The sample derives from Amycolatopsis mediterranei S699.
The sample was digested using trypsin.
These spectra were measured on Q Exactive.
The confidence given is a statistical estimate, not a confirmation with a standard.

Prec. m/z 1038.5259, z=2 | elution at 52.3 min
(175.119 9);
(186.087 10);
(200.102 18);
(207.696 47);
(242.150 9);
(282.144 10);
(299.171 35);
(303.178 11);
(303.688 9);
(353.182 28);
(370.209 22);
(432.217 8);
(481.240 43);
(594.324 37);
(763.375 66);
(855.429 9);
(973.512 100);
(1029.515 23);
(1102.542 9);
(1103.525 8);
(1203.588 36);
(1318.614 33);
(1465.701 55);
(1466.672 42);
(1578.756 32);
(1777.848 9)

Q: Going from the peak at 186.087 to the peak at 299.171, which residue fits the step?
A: Gap of 113.084 observed, consistent with residue mass 113.084 for leucine or isoleucine (L/I).

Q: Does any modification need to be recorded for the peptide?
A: No, nothing to report.

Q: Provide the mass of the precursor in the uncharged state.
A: With 1.00728 as the proton mass, (m/z − 1.00728) × 2 = 2075.037 Da.

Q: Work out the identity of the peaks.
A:
- 973.512: y8
- 763.375: y6
- 1465.701: y12
- 481.240: b5-NH3
- 594.324: b6-NH3
- 1203.588: y10
- 299.171: b3
- 1318.614: y11
- 1578.756: y13
- 353.182: b4-NH3
- 1029.515: precursor-H2O++
- 370.209: b4
- 200.102: int. AQ
- 303.178: y2
- 186.087: b2
- 282.144: b3-NH3
- 242.150: int. QL
- 175.119: y1
- 855.429: b8-H2O
- 1102.542: y9
- 1777.848: y15
- 1103.525: b10
- 432.217: y3

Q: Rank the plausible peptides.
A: {"QGIAQLFDTEPLPYAEQR": "99%"}